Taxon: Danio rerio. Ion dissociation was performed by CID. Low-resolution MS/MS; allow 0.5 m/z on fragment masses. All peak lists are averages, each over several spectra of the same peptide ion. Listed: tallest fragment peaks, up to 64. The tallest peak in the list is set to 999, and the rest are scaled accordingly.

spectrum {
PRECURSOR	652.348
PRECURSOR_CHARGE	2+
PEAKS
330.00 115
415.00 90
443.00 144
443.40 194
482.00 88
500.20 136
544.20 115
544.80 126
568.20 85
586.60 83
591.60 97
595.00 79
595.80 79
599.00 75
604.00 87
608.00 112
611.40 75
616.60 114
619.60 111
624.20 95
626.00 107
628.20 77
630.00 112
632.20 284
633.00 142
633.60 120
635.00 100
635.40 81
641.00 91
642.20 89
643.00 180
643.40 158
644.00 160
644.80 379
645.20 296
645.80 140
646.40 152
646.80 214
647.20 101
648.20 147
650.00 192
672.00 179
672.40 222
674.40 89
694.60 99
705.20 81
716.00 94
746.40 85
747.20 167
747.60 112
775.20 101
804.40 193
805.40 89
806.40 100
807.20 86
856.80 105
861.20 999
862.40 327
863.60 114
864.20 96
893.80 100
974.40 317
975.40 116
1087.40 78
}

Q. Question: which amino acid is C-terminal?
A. Lysine [K].

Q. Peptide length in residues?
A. The peptide has 13 residues.

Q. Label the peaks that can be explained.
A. [(330.00, "b3"), (443.00, "b4"), (482.00, "b5-H2O"), (500.20, "b5"), (544.20, "y11 2+"), (632.20, "y6"), (643.40, "precursor-H2O 2+"), (672.00, "b7"), (747.20, "y7"), (804.40, "y8"), (805.40, "y8 13C"), (861.20, "y9"), (974.40, "y10"), (975.40, "y10 13C"), (1087.40, "y11")]

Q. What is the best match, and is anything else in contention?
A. TDIIGGDPGFIAK
Assignment confidence: 99%

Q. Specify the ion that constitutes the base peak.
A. That's y9 at m/z 861.20, in other words the last 9 residues (GGDPGFIAK), charge 1+.

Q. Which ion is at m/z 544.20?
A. mz=544.20; ion=y11 2+; description=the last 11 residues (IIGGDPGFIAK), charge 2+

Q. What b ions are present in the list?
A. b3, b4, b5 and b7.